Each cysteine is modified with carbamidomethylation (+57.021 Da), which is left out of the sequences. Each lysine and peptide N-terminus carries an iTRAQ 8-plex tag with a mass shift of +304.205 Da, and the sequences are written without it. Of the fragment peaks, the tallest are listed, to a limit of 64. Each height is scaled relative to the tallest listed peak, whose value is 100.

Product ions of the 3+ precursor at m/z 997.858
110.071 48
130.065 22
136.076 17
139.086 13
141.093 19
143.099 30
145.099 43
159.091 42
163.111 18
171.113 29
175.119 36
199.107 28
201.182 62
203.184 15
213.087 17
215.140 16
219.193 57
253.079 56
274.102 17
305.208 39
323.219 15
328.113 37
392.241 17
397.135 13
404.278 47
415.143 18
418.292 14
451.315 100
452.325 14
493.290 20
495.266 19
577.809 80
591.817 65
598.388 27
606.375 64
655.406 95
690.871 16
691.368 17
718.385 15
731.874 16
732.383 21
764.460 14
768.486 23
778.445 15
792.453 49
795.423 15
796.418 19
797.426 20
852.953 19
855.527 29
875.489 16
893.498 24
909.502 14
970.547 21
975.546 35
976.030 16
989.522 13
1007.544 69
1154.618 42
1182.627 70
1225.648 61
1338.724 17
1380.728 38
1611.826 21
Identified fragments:
y1 451.315
y2 598.388
y3 655.406
y4 768.486
y5 855.527
y6 970.547
y8 1182.627
y8++ 591.817
y10 1380.728
y10++ 690.871
b1 392.241
b2 493.290
b3 606.375
b4 792.453
b5 893.498
b6 1007.544
b7 1154.618
b8 1225.648
b9 1338.724
b12 1611.826
b5-H2O 875.489
b6-H2O 989.522
a4 764.460
int LG 171.113
int PT 199.107
int DP 213.087
int TL 215.140
int TGD 274.102
int PDD 328.113
int PDDS 415.143
W immonium 159.091
y10++ iso1 691.368
ID: STLWTNFALTGDPTPDDSLGFK
How sure: confident, 99%
Matched intensity: 56%; Bonds covered: 17 of 21; Species: Penaeus vannamei; Measured neutral mass: 2990.552 Da; Order taken from the database: T10-D12, P13-T14, P15-D16

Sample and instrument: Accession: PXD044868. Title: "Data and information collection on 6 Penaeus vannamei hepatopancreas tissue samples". The origin of the sample is Penaeus vannamei. The sample: material: hepatopancreas; treatment: white spot syndrome virus infection; time: 12 h post infection. Proteolysis: trypsin. Instrument: Q Exactive HF.